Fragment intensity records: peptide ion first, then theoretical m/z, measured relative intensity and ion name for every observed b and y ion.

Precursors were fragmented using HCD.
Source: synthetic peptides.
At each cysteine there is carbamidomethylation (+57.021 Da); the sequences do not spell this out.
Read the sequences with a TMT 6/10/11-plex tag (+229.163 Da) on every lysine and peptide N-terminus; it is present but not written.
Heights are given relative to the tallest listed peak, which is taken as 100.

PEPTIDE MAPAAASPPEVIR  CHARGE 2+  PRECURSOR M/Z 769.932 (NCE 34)
175.119; 27 (y1)
288.203; 3 (y2)
361.211; 78 (b1)
387.271; 15 (y3)
432.248; 100 (b2)
516.314; 1 (y4)
529.301; 3 (b3)
554.311; 3 (y11²⁺)
589.830; 2 (y12²⁺)
600.338; 14 (b4)
613.367; 3 (y5)
671.375; 15 (b5)
710.420; 25 (y6)
742.412; 18 (b6)
797.452; 15 (y7)
829.444; 38 (b7)
868.489; 12 (y8)
939.526; 9 (y9)
1010.563; 8 (y10)
1107.616; 97 (y11)
1152.592; 5 (b10)
1178.653; 36 (y12)
1251.661; 3 (b11)
1364.745; 7 (b12)

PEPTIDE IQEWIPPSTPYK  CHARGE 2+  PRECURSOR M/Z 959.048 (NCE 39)
343.254; 34 (b1)
376.276; 31 (y1)
461.266; 1 (y6²⁺)
471.313; 30 (b2)
509.792; 8 (y7²⁺)
539.339; 5 (y2)
600.355; 100 (b3)
636.392; 76 (y3)
737.440; 14 (y4)
786.435; 100 (b4)
824.472; 12 (y5)
899.519; 51 (b5)
921.524; 26 (y6)
996.572; 2 (b6)
1018.577; 96 (y7)
1131.661; 4 (y8)
1317.740; 1 (y9)

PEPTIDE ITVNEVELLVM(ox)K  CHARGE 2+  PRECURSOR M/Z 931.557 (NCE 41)
343.254; 98 (b1)
376.276; 67 (y1)
444.302; 99 (b2)
523.311; 8 (y2)
543.370; 44 (b3)
622.380; 5 (y3)
657.413; 50 (b4)
735.464; 3 (y4)
786.456; 100 (b5)
848.548; 2 (y5)
885.524; 47 (b6)
977.590; 2 (y6)
1014.567; 95 (b7)
1127.651; 54 (b8)
1240.735; 23 (b9)
1339.803; 6 (b10)

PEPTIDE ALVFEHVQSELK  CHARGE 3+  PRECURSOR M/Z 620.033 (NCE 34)
301.207; 3 (b1)
376.276; 22 (y1)
414.291; 4 (b2)
463.768; 100 (b6²⁺)
466.784; 2 (y6²⁺)
489.360; 21 (y2)
513.303; 23 (b7²⁺)
513.360; 6 (b3)
535.314; 8 (y7²⁺)
577.332; 19 (b8²⁺)
618.402; 15 (y3)
620.848; 8 (b9²⁺)
660.428; 12 (b4)
685.369; 9 (b10²⁺)
705.434; 38 (y4)
741.911; 4 (b11²⁺)
789.471; 60 (b5)
833.493; 44 (y5)
926.530; 7 (b6)
932.561; 16 (y6)
1025.598; 2 (b7)

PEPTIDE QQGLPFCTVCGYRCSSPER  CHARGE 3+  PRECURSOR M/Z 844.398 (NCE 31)
175.119; 57 (y1)
358.229; 31 (b1)
401.214; 9 (y3)
486.287; 17 (b2)
488.246; 4 (y4)
543.309; 26 (b3)
556.251; 7 (y9²⁺)
575.278; 4 (y5)
636.266; 3 (y10²⁺)
656.393; 100 (b4)
735.309; 12 (y6)
736.324; 8 (y12²⁺)
816.340; 5 (y13²⁺)
898.942; 8 (b13²⁺)
900.514; 23 (b6)
938.400; 59 (y15²⁺)
994.942; 8 (y16²⁺)
1022.474; 7 (b15²⁺)
1023.453; 38 (y17²⁺)
1060.545; 6 (b7)
1065.990; 24 (b16²⁺)
1087.482; 45 (y18²⁺)
1111.495; 5 (y9)
1161.592; 7 (b8)
1179.037; 65 (b18²⁺)
1260.661; 8 (b9)

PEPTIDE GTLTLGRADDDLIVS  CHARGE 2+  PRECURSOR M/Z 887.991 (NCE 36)
205.118; 4 (y2)
287.192; 4 (b1)
388.239; 5 (b2)
464.793; 5 (b7²⁺)
500.311; 1 (b8²⁺)
501.323; 5 (b3)
557.825; 21 (b9²⁺)
602.371; 7 (b4)
615.338; 31 (b10²⁺)
672.852; 100 (b11²⁺)
715.455; 6 (b5)
729.393; 38 (b12²⁺)
785.936; 38 (b13²⁺)
835.470; 15 (b14²⁺)
1060.527; 1 (y10)
1274.659; 1 (y12)
1344.696; 4 (b11)
1457.780; 2 (b12)

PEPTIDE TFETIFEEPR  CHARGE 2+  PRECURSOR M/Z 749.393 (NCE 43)
175.119; 32 (y1)
272.172; 100 (y2)
331.218; 18 (b1)
401.214; 6 (y3)
478.286; 8 (b2)
530.257; 2 (y4)
607.329; 22 (b3)
677.325; 3 (y5)
708.377; 29 (b4)
790.409; 2 (y6)
821.461; 14 (b5)
891.457; 4 (y7)
968.529; 6 (b6)
1020.500; 2 (y8)
1097.572; 3 (b7)
1167.568; 3 (y9)
1323.667; 2 (b9)

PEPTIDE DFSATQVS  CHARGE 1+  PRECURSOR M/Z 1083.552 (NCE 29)
333.177; 1 (y3)
345.197; 42 (b1)
492.266; 34 (b2)
579.298; 48 (b3)
650.335; 62 (b4)
739.362; 1 (y7)
751.382; 54 (b5)
879.441; 100 (b6)
978.509; 67 (b7)

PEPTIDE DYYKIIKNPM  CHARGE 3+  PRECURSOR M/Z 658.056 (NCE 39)
247.111; 71 (y2)
345.197; 100 (b1)
361.154; 12 (y3)
508.260; 31 (b2)
514.794; 71 (b4²⁺)
571.337; 76 (b5²⁺)
627.879; 41 (b6²⁺)
651.423; 16 (y7²⁺)
671.324; 30 (b3)
718.412; 44 (y4)
732.954; 12 (y8²⁺)
814.486; 26 (y9²⁺)
831.496; 30 (y5)
863.529; 13 (b8²⁺)
944.580; 18 (y6)
1028.582; 19 (b4)
1141.666; 8 (b5)
1254.750; 7 (b6)

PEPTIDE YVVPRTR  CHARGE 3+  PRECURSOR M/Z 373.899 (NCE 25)
175.119; 14 (y1)
265.164; 11 (y4²⁺)
276.167; 7 (y2)
314.698; 3 (y5²⁺)
364.232; 9 (y6²⁺)
393.234; 25 (b1)
422.766; 11 (b5²⁺)
432.268; 3 (y3)
473.290; 6 (b6²⁺)
492.302; 100 (b2)
529.320; 19 (y4)
591.370; 18 (b3)
628.389; 3 (y5)
727.457; 4 (y6)

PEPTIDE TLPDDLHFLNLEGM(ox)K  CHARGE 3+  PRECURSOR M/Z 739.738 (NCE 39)
331.218; 19 (b1)
376.276; 22 (y1)
444.302; 36 (b2)
511.279; 100 (b7²⁺)
523.311; 2 (y2)
580.333; 14 (y3)
584.814; 28 (b8²⁺)
641.356; 7 (b9²⁺)
656.382; 13 (b4)
667.360; 1 (y9²⁺)
698.377; 11 (b10²⁺)
709.375; 9 (y4)
754.919; 3 (b11²⁺)
771.409; 81 (b5)
819.440; 1 (b12²⁺)
822.459; 4 (y5)
884.493; 75 (b6)
936.502; 5 (y6)
1021.552; 4 (b7)
1049.586; 3 (y7)
1196.655; 2 (y8)

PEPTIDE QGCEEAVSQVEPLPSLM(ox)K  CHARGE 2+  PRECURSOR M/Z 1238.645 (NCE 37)
358.229; 42 (b1)
376.276; 53 (y1)
415.250; 16 (b2)
523.311; 11 (y2)
575.281; 23 (b3)
636.395; 7 (y3)
704.323; 37 (b4)
820.480; 47 (y5)
833.366; 74 (b5)
904.403; 100 (b6)
1003.472; 84 (b7)
1030.617; 23 (y7)
1090.504; 28 (b8)
1159.659; 5 (y8)
1218.562; 35 (b9)
1317.631; 28 (b10)
1446.673; 28 (b11)
1656.810; 7 (b13)

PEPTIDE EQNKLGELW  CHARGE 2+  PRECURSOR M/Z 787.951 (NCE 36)
205.097; 4 (y1)
318.181; 2 (y2)
359.213; 15 (b1)
479.790; 19 (b4²⁺)
487.271; 7 (b2)
536.332; 15 (b5²⁺)
564.843; 18 (b6²⁺)
601.314; 8 (b3)
629.364; 100 (b7²⁺)
685.906; 30 (b8²⁺)
958.572; 3 (b4)
974.587; 6 (y6)
1088.630; 4 (y7)
1128.678; 2 (b6)
1216.689; 9 (y8)
1257.720; 3 (b7)

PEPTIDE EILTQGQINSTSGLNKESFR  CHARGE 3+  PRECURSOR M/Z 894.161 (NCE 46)
175.119; 22 (y1)
322.187; 4 (y2)
359.213; 100 (b1)
409.219; 14 (y3)
472.297; 72 (b2)
538.262; 5 (y4)
585.381; 53 (b3)
686.429; 25 (b4)
814.487; 10 (b5)
871.509; 11 (b6)
895.520; 2 (y5)
999.567; 8 (b7)
1009.563; 2 (y6)
1179.668; 2 (y8)
1266.700; 3 (y9)
1367.748; 2 (y10)
1454.780; 2 (y11)
1568.823; 2 (y12)